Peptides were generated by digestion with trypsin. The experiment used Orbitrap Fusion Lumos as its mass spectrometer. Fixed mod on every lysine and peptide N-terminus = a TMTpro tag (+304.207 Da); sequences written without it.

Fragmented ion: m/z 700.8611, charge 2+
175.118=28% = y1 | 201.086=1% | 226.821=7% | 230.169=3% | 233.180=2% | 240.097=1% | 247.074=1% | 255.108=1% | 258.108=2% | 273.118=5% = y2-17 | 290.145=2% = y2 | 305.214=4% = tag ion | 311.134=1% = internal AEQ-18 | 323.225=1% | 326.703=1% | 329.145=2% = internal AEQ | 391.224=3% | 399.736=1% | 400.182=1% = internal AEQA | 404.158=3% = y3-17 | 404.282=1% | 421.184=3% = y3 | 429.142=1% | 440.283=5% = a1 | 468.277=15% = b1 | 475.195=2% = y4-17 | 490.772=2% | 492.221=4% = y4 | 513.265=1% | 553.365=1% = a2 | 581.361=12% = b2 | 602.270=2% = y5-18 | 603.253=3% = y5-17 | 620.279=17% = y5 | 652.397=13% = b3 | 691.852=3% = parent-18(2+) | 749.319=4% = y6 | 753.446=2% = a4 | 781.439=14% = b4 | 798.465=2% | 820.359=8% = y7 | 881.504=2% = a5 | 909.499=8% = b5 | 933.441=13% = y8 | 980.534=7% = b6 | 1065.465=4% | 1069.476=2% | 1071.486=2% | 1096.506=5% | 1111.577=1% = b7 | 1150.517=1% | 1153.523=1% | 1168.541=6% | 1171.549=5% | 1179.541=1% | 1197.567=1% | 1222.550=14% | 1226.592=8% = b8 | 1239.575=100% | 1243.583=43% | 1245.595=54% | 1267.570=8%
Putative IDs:
1. YLAEQAMDR (near certain)
Modifications: only the fixed ones | Error: -1.0 ppm | Cleavages seen: 8 of 8 | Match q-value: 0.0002 | Measured neutral mass: 1399.708 Da